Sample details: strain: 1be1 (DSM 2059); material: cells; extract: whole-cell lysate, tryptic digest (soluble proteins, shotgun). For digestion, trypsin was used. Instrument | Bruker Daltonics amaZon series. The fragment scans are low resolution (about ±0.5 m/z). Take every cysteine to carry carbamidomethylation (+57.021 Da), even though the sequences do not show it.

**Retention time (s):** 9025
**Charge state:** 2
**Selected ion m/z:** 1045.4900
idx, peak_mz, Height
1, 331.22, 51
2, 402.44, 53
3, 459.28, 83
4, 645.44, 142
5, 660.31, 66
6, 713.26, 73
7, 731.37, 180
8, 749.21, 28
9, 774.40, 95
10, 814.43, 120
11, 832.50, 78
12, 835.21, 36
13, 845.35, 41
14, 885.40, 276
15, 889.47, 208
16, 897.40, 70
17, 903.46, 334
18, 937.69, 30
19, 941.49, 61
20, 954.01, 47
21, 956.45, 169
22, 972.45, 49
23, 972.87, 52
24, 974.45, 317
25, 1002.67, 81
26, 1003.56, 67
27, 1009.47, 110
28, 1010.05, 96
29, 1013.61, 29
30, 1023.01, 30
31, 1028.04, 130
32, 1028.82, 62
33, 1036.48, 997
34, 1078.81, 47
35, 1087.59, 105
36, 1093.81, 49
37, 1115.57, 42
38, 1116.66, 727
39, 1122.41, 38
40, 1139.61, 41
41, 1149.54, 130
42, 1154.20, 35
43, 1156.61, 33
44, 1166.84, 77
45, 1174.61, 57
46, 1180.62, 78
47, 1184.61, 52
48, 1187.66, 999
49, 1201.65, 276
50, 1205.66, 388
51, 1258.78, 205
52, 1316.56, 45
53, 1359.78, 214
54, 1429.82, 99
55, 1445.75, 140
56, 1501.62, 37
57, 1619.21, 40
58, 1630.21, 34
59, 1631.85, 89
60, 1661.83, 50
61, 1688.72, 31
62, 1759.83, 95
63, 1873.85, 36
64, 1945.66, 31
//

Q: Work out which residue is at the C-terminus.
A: That is lysine (K).

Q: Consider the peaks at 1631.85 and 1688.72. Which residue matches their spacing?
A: The gap equals 56.87 and corresponds to glycine (G), which has a residue mass of 57.02.

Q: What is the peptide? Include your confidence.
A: SPLMCAATAANIDEWGALAK
Chance of being right: 99%

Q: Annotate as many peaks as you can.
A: y3 = 331.22, y4 = 402.44, y5 = 459.28, y6 = 645.44, b6 = 660.31, b7-H2O = 713.26, b7 = 731.37, y7 = 774.40, b8-H2O = 814.43, b8 = 832.50, b9-H2O = 885.40, y8 = 889.47, b9 = 903.46, b10-H2O = 956.45, b10 = 974.45, y9 = 1002.67, prec-H2O²⁺ = 1036.48, y10 = 1116.66, b12-NH3 = 1184.61, y11 = 1187.66, b12 = 1201.65, y12 = 1258.78, b13 = 1316.56, y13 = 1359.78, b14 = 1445.75, b15 = 1631.85, y16 = 1661.83, b16 = 1688.72, b17 = 1759.83

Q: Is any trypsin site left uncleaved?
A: Count: 0.

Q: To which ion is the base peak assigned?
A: m/z 1187.66: y11, the last 11 residues (ANIDEWGALAK), charge 1+.

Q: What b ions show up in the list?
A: b6, b7, b8, b9, b10, b12, b13, b14, b15, b16 and b17.

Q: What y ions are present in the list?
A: y3, y4, y5, y6, y7, y8, y9, y10, y11, y12, y13 and y16.